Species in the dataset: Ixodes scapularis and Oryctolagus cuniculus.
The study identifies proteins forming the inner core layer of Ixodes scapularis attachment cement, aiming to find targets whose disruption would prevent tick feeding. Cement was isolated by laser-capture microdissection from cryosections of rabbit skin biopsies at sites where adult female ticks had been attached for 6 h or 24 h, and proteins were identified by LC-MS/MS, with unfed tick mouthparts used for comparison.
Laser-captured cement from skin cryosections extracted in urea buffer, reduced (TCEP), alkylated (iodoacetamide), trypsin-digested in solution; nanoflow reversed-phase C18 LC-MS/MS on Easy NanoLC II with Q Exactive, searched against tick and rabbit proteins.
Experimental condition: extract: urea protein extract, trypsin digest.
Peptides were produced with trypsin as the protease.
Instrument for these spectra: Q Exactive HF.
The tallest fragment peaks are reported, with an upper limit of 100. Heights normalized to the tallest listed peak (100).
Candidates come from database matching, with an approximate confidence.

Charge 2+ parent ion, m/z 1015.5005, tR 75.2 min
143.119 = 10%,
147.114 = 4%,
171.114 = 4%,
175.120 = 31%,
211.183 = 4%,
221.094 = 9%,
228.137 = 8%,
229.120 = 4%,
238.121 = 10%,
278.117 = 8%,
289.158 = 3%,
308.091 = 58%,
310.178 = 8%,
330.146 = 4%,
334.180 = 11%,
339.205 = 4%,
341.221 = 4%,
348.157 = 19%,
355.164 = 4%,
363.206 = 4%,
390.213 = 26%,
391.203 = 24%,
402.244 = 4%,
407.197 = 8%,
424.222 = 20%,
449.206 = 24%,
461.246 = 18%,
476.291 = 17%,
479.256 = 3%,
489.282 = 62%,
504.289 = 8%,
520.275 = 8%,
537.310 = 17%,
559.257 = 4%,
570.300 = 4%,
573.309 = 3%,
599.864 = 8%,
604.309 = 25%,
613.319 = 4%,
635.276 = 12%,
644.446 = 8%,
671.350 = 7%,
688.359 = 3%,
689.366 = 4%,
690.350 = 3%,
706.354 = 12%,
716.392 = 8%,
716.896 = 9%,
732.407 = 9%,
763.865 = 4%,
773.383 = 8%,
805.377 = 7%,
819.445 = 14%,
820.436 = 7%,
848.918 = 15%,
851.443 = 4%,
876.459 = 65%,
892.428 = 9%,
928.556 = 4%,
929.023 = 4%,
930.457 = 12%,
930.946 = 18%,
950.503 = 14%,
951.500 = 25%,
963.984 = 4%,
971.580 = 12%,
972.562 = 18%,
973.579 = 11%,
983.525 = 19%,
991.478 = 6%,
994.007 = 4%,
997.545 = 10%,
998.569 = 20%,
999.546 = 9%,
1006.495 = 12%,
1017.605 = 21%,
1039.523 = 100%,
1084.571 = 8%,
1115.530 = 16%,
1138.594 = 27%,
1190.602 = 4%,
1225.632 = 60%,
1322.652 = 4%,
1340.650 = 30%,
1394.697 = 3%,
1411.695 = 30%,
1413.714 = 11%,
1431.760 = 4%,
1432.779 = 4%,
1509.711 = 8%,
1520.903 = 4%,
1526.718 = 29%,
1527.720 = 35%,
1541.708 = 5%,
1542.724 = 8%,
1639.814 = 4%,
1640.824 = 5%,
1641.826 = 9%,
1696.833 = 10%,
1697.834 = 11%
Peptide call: GIYGLDADSVYGSKDVSQR - secure
PTMs: none
Chemical formula: C87H136N24O32
Matched intensity: 60%
Backbone bonds with an ion: 16 of 18
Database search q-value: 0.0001
Observed mass: 2028.986 Da
Order not fixed by the main ion series: G1-I2, S17-Q18
What each peak is: 143.119 -> a2; 171.114 -> b2; 175.120 -> y1; 221.094 -> int. YG; 229.120 -> int. LD; 334.180 -> b3; 363.206 -> a4; 390.213 -> y3; 391.203 -> b4; 407.197 -> int. SVYG; 449.206 -> int. YGLD; 476.291 -> a5; 489.282 -> y4; 504.289 -> b5; 520.275 -> y9^2+; 604.309 -> y5; 613.319 -> y11^2+; 690.350 -> b7; 706.354 -> y13^2+; 732.407 -> y6; 763.865 -> y14^2+; 805.377 -> b8; 819.445 -> y7; 848.918 -> y16^2+; 876.459 -> y8; 892.428 -> b9; 930.457 -> y17^2+; 991.478 -> b10; 1006.495 -> precursor-18^2+; 1039.523 -> y9; 1138.594 -> y10; 1225.632 -> y11; 1322.652 -> y12-18; 1340.650 -> y12; 1411.695 -> y13; 1509.711 -> y14-17; 1526.718 -> y14; 1527.720 -> y14 isotope; 1541.708 -> b15; 1542.724 -> b15 isotope; 1639.814 -> y15; 1640.824 -> b16; 1641.826 -> b16 isotope; 1696.833 -> y16; 1697.834 -> y16 isotope